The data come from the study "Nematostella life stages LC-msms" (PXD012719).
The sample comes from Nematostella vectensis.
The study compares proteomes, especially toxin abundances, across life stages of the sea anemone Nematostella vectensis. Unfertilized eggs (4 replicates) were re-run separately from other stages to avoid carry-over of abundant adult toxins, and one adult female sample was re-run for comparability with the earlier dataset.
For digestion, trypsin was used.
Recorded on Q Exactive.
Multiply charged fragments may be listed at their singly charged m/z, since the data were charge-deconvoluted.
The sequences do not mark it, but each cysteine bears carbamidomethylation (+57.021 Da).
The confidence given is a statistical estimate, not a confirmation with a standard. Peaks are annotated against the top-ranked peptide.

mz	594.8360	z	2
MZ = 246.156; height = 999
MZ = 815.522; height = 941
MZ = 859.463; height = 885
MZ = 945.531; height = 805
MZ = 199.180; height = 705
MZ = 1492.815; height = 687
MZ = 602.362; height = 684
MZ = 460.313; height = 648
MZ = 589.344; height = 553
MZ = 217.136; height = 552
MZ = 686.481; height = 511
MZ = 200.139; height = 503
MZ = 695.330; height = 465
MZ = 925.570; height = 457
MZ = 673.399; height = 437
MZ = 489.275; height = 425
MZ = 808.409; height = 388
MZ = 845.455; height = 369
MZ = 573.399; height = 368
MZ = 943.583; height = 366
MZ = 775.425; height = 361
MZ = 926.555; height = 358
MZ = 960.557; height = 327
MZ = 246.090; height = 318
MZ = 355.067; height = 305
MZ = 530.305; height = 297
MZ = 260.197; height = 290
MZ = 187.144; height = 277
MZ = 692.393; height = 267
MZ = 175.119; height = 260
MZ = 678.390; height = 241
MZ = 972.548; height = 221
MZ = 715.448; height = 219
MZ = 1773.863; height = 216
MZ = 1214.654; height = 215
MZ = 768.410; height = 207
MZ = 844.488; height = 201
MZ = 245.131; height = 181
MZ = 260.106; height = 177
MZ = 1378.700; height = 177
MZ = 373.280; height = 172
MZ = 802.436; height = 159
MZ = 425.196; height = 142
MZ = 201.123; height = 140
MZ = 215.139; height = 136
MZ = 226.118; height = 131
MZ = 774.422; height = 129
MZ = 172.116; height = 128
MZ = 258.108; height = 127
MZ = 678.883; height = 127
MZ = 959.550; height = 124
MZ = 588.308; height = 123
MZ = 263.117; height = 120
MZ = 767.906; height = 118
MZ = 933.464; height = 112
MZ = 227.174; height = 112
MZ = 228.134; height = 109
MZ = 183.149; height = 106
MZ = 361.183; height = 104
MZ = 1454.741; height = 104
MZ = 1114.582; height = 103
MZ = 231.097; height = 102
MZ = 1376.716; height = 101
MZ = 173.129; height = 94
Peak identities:
- y2 +IK, 260.197
- y3 +L, 373.280
- y4 +S, 460.313
- y5 +I, 573.399
- y6 +L, 686.481
- y7 +E, 815.522
- y8 +Q, 943.583
- b3 +GGM, 246.090
- y8-H2O, 925.570
- y8-NH3, 926.555
Matches:
- GGMQELISLIK (0.99)
Error: -0.8 ppm
Explained intensity: 22%
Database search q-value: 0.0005
Protein match: Replication factor C subunit 1 (NEMVEDRAFT_v1g132328, A7SUL3)
Location: 368-378
Precursor neutral mass: 1187.657 Da